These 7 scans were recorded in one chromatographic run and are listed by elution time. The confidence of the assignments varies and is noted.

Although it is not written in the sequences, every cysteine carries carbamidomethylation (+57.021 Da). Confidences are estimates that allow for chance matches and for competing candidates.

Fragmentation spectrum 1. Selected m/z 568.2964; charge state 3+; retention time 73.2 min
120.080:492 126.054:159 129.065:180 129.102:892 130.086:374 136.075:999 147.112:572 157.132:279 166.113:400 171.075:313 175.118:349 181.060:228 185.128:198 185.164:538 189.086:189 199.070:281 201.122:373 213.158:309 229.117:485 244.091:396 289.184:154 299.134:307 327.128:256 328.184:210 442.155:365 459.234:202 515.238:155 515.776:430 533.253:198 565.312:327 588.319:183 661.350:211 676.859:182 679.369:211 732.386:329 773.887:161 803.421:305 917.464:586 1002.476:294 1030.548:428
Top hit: ESGADLVINAAKEDAAK as its M+1 isotope
Confidence in the match: confident, 99%
Competing matches: -
Intensity explained: 66% | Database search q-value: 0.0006
Peak annotations:
120.080 492 ?
126.054 159 ?
129.065 180 int GA
129.102 892 y_1-H2O
130.086 374 y_1-NH3
136.075 999 ?
147.112 572 y_1
157.132 279 ?
166.113 400 ?
171.075 313 ?
175.118 349 ?
181.060 228 ?
185.128 198 ?
185.164 538 int LV-CO
189.086 189 a_2
199.070 281 b_2-H2O
201.122 373 y_2-NH3
213.158 309 int LV
229.117 485 int DL
244.091 396 int GAD
289.184 154 y_3
299.134 307 ?
327.128 256 b_4-H2O
328.184 210 int DLV
442.155 365 b_5-H2O
459.234 202 y_9²⁺
515.238 155 y_5-H2O
515.776 430 y_10²⁺
533.253 198 y_5
565.312 327 y_11²⁺
588.319 183 ?
661.350 211 y_6
676.859 182 ?
679.369 211 y_13²⁺
732.386 329 y_7
773.887 161 ?
803.421 305 y_8
917.464 586 y_9
1002.476 294 ?
1030.548 428 y_10

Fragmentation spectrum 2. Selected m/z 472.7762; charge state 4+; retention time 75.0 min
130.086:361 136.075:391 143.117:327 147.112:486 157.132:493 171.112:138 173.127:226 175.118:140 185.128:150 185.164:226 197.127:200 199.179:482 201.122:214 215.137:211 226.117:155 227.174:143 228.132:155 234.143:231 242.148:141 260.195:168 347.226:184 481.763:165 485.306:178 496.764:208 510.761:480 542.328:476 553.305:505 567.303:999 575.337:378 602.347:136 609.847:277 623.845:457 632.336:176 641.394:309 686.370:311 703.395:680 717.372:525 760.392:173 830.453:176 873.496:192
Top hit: RVDYSGRSVIIVGPQLK as its M+1 isotope
Confidence in the match: fairly confident, 90%
Competing matches: -
Intensity explained: 36% | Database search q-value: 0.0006
Peak annotations:
130.086 361 y_1-NH3
136.075 391 imm(Y)
143.117 327 ?
147.112 486 y_1
157.132 493 ?
171.112 138 ?
173.127 226 ?
175.118 140 ?
185.128 150 ?
185.164 226 ?
197.127 200 ?
199.179 482 ?
201.122 214 ?
215.137 211 ?
226.117 155 ?
227.174 143 ?
228.132 155 ?
234.143 231 ?
242.148 141 ?
260.195 168 y_2
347.226 184 ?
481.763 165 ?
485.306 178 y_4
496.764 208 ?
510.761 480 b_9²⁺
542.328 476 y_5
553.305 505 ?
567.303 999 b_10²⁺
575.337 378 ?
602.347 136 ?
609.847 277 ?
623.845 457 b_11²⁺
632.336 176 ?
641.394 309 y_6
686.370 311 ?
703.395 680 ?
717.372 525 ?
760.392 173 ?
830.453 176 ?
873.496 192 ?

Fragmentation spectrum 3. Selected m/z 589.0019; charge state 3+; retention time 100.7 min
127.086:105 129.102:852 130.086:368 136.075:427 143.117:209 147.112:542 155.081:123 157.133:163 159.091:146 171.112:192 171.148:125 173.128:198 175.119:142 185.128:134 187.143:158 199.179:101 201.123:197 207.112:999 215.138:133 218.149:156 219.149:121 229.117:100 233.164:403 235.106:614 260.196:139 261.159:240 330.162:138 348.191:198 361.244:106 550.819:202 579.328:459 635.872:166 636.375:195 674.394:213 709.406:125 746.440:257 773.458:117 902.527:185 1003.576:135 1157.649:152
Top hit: SFLFLGPTGVGKTELAK
Confidence in the match: confident, 99%
Competing matches: -
Intensity explained: 76% | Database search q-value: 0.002
Peak annotations:
127.086 105 int GP-CO
129.102 852 y_1-H2O
130.086 368 y_1-NH3
136.075 427 ?
143.117 209 int LG-CO
147.112 542 y_1
155.081 123 int GP
157.133 163 int LA-CO
159.091 146 ?
171.112 192 int LG
171.148 125 ?
173.128 198 ?
175.119 142 ?
185.128 134 int LA
187.143 158 ?
199.179 101 ?
201.123 197 y_2-NH3
207.112 999 a_2
215.138 133 ?
218.149 156 y_2
219.149 121 ?
229.117 100 ?
233.164 403 int FL-CO
235.106 614 b_2
260.196 139 ?
261.159 240 int FL
330.162 138 ?
348.191 198 b_3
361.244 106 ?
550.819 202 y_11²⁺
579.328 459 y_12²⁺
635.872 166 y_13²⁺
636.375 195 y_13²⁺ 13C
674.394 213 ?
709.406 125 y_14²⁺
746.440 257 y_7
773.458 117 ?
902.527 185 y_9
1003.576 135 y_10
1157.649 152 y_12

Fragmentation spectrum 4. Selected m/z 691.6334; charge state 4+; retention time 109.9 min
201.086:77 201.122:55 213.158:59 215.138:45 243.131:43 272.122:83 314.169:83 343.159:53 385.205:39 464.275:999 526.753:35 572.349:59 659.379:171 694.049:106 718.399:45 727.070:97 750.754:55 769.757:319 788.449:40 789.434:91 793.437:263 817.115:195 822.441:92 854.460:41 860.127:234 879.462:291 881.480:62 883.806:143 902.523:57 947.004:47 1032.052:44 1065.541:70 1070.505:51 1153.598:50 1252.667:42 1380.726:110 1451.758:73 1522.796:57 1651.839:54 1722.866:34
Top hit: IAEAAGAVAVMALERVPADIRAQGGVAR as its M+1 isotope
Confidence in the match: fairly confident, 90%
Competing matches: -
Intensity explained: 65% | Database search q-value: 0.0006
Peak annotations:
201.086 77 int AE
201.122 55 ?
213.158 59 ?
215.138 45 int LE-CO
243.131 43 int LE
272.122 83 int AEA
314.169 83 b_3
343.159 53 int AEAA
385.205 39 b_4
464.275 999 y_9²⁺
526.753 35 ?
572.349 59 ?
659.379 171 ?
694.049 106 y_20³⁺
718.399 45 ?
727.070 97 y_21³⁺
750.754 55 y_22³⁺
769.757 319 y_23³⁺
788.449 40 ?
789.434 91 ?
793.437 263 y_24³⁺
817.115 195 y_25³⁺
822.441 92 ?
854.460 41 ?
860.127 234 y_26³⁺
879.462 291 ?
881.480 62 y_17-NH3²⁺
883.806 143 y_27³⁺
902.523 57 ?
947.004 47 y_18-NH3²⁺
1032.052 44 y_20-NH3²⁺
1065.541 70 ?
1070.505 51 ?
1153.598 50 ?
1252.667 42 ?
1380.726 110 ?
1451.758 73 ?
1522.796 57 ?
1651.839 54 ?
1722.866 34 ?

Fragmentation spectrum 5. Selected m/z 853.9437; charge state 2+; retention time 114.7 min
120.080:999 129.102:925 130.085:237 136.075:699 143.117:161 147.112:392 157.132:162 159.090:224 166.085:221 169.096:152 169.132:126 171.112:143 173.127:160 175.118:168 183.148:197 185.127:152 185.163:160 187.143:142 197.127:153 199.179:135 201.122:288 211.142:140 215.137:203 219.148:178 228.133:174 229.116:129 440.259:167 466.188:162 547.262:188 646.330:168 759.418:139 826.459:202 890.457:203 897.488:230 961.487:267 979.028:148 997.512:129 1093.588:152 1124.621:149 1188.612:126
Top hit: VFDGVNLAMLVGAM[Oxidation]PR as its M+1 isotope
Confidence in the match: leaning, 80%
Competing matches: VFDGVNLAMLVGAMP[Oxidation]R as its M+1 isotope - doubtful, 10%
Peak annotations (first sequence):
120.080 999 imm(F)
129.102 925 ?
130.085 237 ?
136.075 699 ?
143.117 161 ?
147.112 392 ?
157.132 162 ?
159.090 224 ?
166.085 221 ?
169.096 152 ?
169.132 126 ?
171.112 143 ?
173.127 160 ?
175.118 168 y_1
183.148 197 ?
185.127 152 ?
185.163 160 ?
187.143 142 ?
197.127 153 ?
199.179 135 ?
201.122 288 ?
211.142 140 ?
215.137 203 ?
219.148 178 a_2
228.133 174 int VGA
229.116 129 ?
440.259 167 ?
466.188 162 ?
547.262 188 y_5
646.330 168 y_6
759.418 139 y_7
826.459 202 y_8-CH4SO
890.457 203 y_8
897.488 230 y_9-CH4SO
961.487 267 y_9
979.028 148 ?
997.512 129 ?
1093.588 152 ?
1124.621 149 y_11-CH4SO
1188.612 126 y_11

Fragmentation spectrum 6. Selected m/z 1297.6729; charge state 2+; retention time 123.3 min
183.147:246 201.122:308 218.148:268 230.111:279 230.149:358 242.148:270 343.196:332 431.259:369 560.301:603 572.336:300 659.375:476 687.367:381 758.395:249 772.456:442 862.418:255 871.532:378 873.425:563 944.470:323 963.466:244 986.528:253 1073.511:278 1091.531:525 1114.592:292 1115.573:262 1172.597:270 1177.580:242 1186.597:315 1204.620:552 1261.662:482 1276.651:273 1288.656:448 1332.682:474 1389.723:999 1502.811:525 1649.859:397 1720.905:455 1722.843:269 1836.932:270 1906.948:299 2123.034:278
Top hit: AGLTKTDADAFLGAFQDVLVENVAK as its M+1 isotope
Confidence in the match: fairly confident, 90%
Competing matches: -
Intensity explained: 84% | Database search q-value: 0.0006
Peak annotations:
183.147 246 ?
201.122 308 y_2-NH3
218.148 268 y_2
230.111 279 ?
230.149 358 int TK
242.148 270 b_3
343.196 332 b_4
431.259 369 y_4
560.301 603 y_5
572.336 300 b_6
659.375 476 y_6
687.367 381 b_7
758.395 249 b_8
772.456 442 y_7
862.418 255 ?
871.532 378 y_8
873.425 563 b_9
944.470 323 b_10
963.466 244 ?
986.528 253 y_9
1073.511 278 b_11-H2O
1091.531 525 b_11
1114.592 292 y_10
1115.573 262 ?
1172.597 270 ?
1177.580 242 ?
1186.597 315 b_12-H2O
1204.620 552 b_12
1261.662 482 b_13
1276.651 273 ?
1288.656 448 prec-NH3²⁺
1332.682 474 b_14
1389.723 999 y_13
1502.811 525 y_14
1649.859 397 y_15
1720.905 455 y_16
1722.843 269 b_17
1836.932 270 ?
1906.948 299 y_18
2123.034 278 y_20

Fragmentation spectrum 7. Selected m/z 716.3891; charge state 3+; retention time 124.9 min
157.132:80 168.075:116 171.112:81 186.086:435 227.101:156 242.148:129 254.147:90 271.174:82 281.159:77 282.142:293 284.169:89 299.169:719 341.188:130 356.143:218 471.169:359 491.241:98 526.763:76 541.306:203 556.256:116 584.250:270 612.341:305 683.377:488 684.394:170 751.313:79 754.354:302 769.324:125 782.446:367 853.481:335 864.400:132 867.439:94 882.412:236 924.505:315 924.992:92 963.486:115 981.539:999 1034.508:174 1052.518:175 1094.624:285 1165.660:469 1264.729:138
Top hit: QGIPEEDLVAIGAAVAASLGHK as its M+1 isotope
Confidence in the match: confident, 99%
Competing matches: -
Intensity explained: 83% | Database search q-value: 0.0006
Peak annotations:
157.132 80 ?
168.075 116 b_2-H2O
171.112 81 int GI
186.086 435 b_2
227.101 156 int PE
242.148 129 int AIG
254.147 90 ?
271.174 82 a_3
281.159 77 b_3-H2O
282.142 293 b_3-NH3
284.169 89 y_2
299.169 719 b_3
341.188 130 y_3
356.143 218 int PEE
471.169 359 int PEED
491.241 98 ?
526.763 76 ?
541.306 203 y_5
556.256 116 ?
584.250 270 int PEEDL
612.341 305 y_6
683.377 488 y_7
684.394 170 ?
751.313 79 b_7-H2O
754.354 302 ?
769.324 125 b_7
782.446 367 y_8
853.481 335 y_9
864.400 132 b_8-H2O
867.439 94 ?
882.412 236 b_8
924.505 315 ?
924.992 92 ?
963.486 115 ?
981.539 999 y_11
1034.508 174 b_10-H2O
1052.518 175 b_10
1094.624 285 y_12
1165.660 469 y_13
1264.729 138 y_14

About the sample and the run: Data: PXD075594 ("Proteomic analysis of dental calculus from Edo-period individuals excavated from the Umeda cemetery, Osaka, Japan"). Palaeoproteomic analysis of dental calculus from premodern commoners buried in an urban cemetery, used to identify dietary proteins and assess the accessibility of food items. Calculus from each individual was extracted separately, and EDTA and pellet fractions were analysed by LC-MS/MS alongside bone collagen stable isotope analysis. Calculus (<10 mg) decalcified with EDTA (Tryps-IN protocol); EDTA supernatant and washed pellet fractions digested with trypsin and Lys-C, C18 StageTip cleanup; LC-MS/MS on Orbitrap Q Exactive Plus. The sample: organism: Homo sapiens; material: dental calculus (archaeological). The digesting enzyme was trypsin. Run on Q Exactive Plus, fragmented with HCD.